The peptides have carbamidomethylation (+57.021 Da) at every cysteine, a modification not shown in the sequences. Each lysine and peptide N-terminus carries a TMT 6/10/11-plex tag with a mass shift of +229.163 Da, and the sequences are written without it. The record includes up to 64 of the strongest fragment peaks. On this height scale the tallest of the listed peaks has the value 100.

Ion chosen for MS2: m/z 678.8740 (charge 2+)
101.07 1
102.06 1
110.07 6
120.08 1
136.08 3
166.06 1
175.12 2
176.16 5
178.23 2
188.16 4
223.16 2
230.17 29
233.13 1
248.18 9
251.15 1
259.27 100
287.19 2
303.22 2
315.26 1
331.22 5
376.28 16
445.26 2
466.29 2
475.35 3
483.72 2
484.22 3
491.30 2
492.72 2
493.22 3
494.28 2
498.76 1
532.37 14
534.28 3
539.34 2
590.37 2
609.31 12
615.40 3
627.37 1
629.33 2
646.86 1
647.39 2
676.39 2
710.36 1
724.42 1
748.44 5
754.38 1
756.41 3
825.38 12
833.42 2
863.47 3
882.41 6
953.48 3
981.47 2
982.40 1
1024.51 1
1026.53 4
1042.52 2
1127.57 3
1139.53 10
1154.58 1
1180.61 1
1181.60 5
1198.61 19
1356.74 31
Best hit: TYDTDGVK - 0.99
Modifications: only the fixed ones
Molecular formula: C54[13C]8H99N11[15N]2O20
Monoisotopic mass: 1355.7338 Da
Precursor error: -0.3 ppm
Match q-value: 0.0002
Protein's organism: Bacillus subtilis
Peak annotations:
101.07 1 ?
102.06 1 ?
110.07 6 ?
120.08 1 ?
136.08 3 immonium Y
166.06 1 ?
175.12 2 ?
176.16 5 ?
178.23 2 ?
188.16 4 ?
223.16 2 ?
230.17 29 intact tag
233.13 1 ?
248.18 9 ?
251.15 1 ?
259.27 100 ?
287.19 2 ?
303.22 2 a1
315.26 1 ?
331.22 5 b1
376.28 16 y1
445.26 2 ?
466.29 2 a2
475.35 3 y2
483.72 2 ?
484.22 3 ?
491.30 2 ?
492.72 2 ?
493.22 3 ?
494.28 2 b2
498.76 1 ?
532.37 14 y3
534.28 3 ?
539.34 2 ?
590.37 2 ?
609.31 12 b3
615.40 3 ?
627.37 1 ?
629.33 2 ?
646.86 1 ?
647.39 2 y4
676.39 2 ?
710.36 1 b4
724.42 1 ?
748.44 5 y5
754.38 1 ?
756.41 3 ?
825.38 12 b5
833.42 2 ?
863.47 3 y6
882.41 6 b6
953.48 3 a7
981.47 2 b7
982.40 1 ?
1024.51 1 ?
1026.53 4 y7
1042.52 2 ?
1127.57 3 ?
1139.53 10 ?
1154.58 1 ?
1180.61 1 ?
1181.60 5 ?
1198.61 19 ?
1356.74 31 precursor

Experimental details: The sample was sourced from Bacillus subtilis PY79. The proteins underwent trypsin digestion. The instrument was Orbitrap Fusion.